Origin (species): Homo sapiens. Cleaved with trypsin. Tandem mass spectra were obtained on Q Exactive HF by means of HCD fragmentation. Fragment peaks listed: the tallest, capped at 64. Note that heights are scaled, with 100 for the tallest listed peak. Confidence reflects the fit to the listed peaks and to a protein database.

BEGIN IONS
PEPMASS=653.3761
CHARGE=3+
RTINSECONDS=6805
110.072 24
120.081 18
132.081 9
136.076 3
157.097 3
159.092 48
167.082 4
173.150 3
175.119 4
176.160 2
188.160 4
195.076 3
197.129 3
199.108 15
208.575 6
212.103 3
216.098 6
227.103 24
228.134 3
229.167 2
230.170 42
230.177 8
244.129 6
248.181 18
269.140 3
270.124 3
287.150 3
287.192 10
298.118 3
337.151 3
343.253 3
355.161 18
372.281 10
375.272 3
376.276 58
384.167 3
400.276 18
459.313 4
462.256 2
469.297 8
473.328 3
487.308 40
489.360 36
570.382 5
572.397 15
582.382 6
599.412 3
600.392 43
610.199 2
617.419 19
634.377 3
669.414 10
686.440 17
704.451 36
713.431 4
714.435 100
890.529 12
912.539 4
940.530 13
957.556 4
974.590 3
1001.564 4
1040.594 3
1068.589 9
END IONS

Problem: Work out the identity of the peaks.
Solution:
159.092 Imm-W
199.108 internal PE-CO
212.103 internal NP
216.098 internal SQ
227.103 internal PE
228.134 internal LN
230.170 tag ion
287.192 b1
337.151 internal PEQ-H2O
355.161 internal PEQ
372.281 a2
376.276 y1
400.276 b2
459.313 a3
469.297 b3-H2O
487.308 b3
489.360 y2
572.397 a4
582.382 b4-H2O
599.412 y3-H2O
600.392 b4
617.419 y3
686.440 y4-H2O
704.451 y4
714.435 b5
890.529 y5
912.539 a7
940.530 b7
1001.564 y6-NH3
1040.594 a8
1068.589 b8

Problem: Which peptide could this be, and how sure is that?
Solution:
1. (+229.16)-GISLNPEQWSQLK(+229.16) [very high]

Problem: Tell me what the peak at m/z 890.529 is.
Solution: m/z 890.529 is due to y5, that is, the last 5 residues (WSQLK), charge 1+.